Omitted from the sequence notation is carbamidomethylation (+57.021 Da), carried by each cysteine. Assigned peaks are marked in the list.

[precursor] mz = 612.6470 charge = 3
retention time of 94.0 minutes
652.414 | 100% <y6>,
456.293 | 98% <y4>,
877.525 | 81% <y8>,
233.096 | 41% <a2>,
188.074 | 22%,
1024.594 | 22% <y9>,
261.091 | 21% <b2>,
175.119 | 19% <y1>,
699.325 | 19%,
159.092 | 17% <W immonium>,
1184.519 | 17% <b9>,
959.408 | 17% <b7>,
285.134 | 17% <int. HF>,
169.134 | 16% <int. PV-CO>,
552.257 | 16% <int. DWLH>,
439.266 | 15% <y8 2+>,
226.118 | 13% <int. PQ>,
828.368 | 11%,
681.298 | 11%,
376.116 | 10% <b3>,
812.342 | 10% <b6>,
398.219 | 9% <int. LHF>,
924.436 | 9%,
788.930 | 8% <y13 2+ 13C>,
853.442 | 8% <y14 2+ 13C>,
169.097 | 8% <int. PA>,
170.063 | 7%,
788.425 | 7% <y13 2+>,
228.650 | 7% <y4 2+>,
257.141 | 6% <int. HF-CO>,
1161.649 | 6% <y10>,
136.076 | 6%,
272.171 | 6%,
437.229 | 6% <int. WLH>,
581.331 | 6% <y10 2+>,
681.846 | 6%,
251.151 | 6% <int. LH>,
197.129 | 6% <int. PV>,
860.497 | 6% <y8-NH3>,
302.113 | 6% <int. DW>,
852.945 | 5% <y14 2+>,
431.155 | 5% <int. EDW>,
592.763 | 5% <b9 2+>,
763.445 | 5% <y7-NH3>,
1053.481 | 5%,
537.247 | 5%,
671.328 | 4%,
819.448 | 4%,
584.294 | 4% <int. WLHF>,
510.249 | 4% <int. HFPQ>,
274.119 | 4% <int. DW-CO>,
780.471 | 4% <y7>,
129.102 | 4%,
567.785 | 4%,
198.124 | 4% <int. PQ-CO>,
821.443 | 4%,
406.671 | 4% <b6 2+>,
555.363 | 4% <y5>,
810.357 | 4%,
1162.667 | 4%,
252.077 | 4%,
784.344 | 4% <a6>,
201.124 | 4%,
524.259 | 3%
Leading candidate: MEDWLHFPQPVPAIR
Estimated confidence: 0.99
Next best: none
Mods: none; Monoisotopic mass: 1834.9189 Da; Error: +0.2 ppm; Backbone bonds with an ion: 11 of 14; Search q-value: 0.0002; Protein match: Heme A synthase (ctaA, A0A3G8M4G9); Measured neutral mass: 1834.919 Da

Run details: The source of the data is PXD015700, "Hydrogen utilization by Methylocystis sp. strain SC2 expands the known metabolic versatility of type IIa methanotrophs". Sample origin: Methylocystis hydrogenophila. Sample conditions: strain: SC2; material: cells. Cleavage enzyme: trypsin. The instrument used was Q Exactive.